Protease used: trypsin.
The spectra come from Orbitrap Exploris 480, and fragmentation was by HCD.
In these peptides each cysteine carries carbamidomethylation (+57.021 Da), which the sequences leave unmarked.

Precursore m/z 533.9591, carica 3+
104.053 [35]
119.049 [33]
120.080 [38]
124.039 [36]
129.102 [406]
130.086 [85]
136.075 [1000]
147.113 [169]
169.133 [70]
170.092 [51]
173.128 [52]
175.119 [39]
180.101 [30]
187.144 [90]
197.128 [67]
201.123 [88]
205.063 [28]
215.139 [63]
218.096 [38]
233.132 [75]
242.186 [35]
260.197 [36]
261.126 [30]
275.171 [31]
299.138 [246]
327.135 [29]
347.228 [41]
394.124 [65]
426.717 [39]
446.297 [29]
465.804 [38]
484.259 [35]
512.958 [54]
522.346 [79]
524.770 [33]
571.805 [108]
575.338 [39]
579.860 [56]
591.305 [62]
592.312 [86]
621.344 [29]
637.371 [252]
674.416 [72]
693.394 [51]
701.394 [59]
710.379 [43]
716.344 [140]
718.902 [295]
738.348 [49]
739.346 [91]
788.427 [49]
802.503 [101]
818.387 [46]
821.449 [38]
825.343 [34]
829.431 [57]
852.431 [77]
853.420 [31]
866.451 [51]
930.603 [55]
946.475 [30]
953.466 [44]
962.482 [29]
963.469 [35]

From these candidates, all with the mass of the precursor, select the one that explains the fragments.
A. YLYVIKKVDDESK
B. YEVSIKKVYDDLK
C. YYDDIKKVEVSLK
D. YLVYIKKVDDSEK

Choose C, YYDDIKKVEVSLK. Matches (b and y ions) = 2 for A, 3 for B, 14 for C and 2 for D.

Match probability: 0.99
Peaks accounted for: 129.102 y1-H2O | 130.086 y1-NH3 | 136.075 imm Y | 147.113 y1 | 173.128 int(SL-CO) | 201.123 int(SL) | 215.139 y4-NH3++ | 242.186 y2-H2O | 260.197 y2 | 299.138 a2 | 327.135 b2 | 347.228 y3 | 394.124 int(YDD) | 446.297 y4 | 465.804 y8++ | 522.346 y9++ | 575.338 y5 | 579.860 y10++ | 637.371 y11++ | 674.416 y6 | 718.902 y12++ | 802.503 y7 | 930.603 y8